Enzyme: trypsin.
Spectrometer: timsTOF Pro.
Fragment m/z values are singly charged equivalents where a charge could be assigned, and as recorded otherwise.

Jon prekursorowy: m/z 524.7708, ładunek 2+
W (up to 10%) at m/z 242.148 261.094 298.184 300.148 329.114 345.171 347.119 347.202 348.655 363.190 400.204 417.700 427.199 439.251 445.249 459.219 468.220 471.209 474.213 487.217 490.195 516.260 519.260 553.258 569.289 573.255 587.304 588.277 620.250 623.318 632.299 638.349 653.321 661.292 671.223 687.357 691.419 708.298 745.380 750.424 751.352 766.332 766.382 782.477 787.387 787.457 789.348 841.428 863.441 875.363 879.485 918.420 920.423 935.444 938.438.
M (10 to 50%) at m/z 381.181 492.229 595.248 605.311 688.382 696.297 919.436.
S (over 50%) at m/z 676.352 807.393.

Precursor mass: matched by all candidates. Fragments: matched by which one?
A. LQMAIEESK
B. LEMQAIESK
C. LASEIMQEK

Answer: A
b and y ions that find a matching peak: 8 for A, 3 for B and 2 for C.

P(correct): 99%
Assigned peaks:
- 807.393: y_7
- 676.352: y_6
- 605.311: y_5
- 492.229: y_4
- 935.444: y_8
- 516.260: prec-NH3^2+
- 474.213: y_4-H2O
- 345.171: y_3-H2O
- 363.190: y_3
- 242.148: b_2
- 459.219: y_8-H2O^2+
- 918.420: y_8-NH3
- 468.220: y_8^2+
- 427.199: b_4-NH3
- 588.277: y_5-NH3
- 587.304: y_5-H2O